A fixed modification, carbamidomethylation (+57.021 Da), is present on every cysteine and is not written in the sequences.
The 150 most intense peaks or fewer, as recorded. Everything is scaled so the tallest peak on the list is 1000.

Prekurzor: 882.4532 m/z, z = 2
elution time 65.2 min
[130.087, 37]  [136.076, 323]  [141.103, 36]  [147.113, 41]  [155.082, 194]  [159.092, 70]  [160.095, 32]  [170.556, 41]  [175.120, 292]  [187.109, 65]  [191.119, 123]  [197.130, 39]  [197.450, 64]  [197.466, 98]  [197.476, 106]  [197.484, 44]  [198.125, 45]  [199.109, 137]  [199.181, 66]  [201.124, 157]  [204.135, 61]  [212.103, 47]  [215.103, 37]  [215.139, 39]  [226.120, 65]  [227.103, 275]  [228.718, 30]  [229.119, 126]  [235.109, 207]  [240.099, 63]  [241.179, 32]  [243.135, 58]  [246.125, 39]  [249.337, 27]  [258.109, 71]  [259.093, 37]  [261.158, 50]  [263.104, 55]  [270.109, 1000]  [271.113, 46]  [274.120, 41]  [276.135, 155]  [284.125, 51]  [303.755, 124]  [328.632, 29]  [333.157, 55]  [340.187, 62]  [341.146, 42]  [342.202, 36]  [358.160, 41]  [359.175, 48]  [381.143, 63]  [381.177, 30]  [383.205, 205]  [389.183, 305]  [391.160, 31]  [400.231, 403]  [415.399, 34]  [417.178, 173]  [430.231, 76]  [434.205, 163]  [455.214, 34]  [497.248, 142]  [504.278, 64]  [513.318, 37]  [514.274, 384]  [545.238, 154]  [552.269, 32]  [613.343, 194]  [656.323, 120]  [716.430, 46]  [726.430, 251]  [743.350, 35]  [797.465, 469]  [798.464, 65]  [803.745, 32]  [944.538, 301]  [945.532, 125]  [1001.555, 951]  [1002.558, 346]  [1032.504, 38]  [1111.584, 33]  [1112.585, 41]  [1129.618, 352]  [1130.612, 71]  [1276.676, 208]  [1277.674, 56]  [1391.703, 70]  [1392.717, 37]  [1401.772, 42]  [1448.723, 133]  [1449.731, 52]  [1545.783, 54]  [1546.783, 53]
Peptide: FAPGDFQGFALVNPQR 0.99
Mods: none; Precursor mass error: +7.2 ppm; Share of listed intensity explained: 65%; Cleavages seen: 13 of 15; Source protein: Basement membrane-specific heparan sulfate proteoglycan core protein (HSPG2, F7DMY7); Precursor neutral mass: 1762.892 Da
Peak labels: 155.082 internal-PG, 175.120 y1, 191.119 a2, 198.125 internal-PQ-CO, 212.103 internal-NP, 226.120 internal-PQ, 235.109 internal-DF-CO, 263.104 internal-DF, 270.109 internal-PGD, 271.113 internal-PGD isotope, 276.135 internal-FQ, 333.157 internal-FQG, 341.146 internal-APGD, 383.205 y3-NH3, 391.160 internal-DFQ, 400.231 y3, 417.178 internal-PGDF, 497.248 y4-NH3, 514.274 y4, 545.238 internal-PGDFQ, 613.343 y5, 726.430 y6, 797.465 y7, 798.464 y7 isotope, 944.538 y8, 1001.555 y9, 1002.558 y9 isotope, 1112.585 y10-NH3, 1129.618 y10, 1130.612 y10 isotope, 1276.676 y11, 1277.674 y11 isotope, 1391.703 y12, 1392.717 y12 isotope, 1448.723 y13, 1449.731 y13 isotope, 1545.783 y14, 1546.783 y14 isotope

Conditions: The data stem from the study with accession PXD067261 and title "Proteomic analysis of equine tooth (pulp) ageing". The biological material was derived from Equus caballus. The sample: material: dental pulp of cheek tooth; extract: guanidine hydrochloride extract. For digestion, trypsin was used. What were the spectra measured on? Q Exactive HF.